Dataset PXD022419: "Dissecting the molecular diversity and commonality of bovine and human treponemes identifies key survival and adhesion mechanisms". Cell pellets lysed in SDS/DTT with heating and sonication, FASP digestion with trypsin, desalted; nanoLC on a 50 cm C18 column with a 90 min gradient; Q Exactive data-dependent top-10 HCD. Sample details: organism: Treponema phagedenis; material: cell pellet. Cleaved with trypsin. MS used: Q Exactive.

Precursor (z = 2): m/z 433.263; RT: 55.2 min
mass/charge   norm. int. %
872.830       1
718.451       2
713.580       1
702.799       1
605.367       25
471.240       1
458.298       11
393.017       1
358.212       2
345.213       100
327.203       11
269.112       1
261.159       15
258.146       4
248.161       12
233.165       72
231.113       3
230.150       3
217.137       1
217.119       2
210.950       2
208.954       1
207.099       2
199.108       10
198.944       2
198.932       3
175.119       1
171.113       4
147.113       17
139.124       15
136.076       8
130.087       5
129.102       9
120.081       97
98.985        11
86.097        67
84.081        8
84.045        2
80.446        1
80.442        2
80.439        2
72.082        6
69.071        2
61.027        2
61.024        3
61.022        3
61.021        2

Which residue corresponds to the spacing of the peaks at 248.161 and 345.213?
It works out to 97.052, which fits proline (P) (residue mass 97.053).

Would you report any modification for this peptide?
Modifications to report: none.

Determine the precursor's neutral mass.
Using (m/z − 1.00728) × 2, the mass is 864.511 Da.

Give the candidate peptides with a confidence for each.
FIFLPTK
Estimated probability: 0.99

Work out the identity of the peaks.
345.213: y3; 120.081: immonium F; 233.165: a2; 86.097: immonium L/I; 605.367: y5; 147.113: y1; 261.159: b2; 248.161: y2; 327.203: y3-H2O; 458.298: y4; 199.108: internal PT; 129.102: y1-H2O; 84.081: immonium K-NH3; 130.087: y1-NH3; 171.113: internal PT-CO; 230.150: y2-H2O; 718.451: y6; 358.212: internal FLP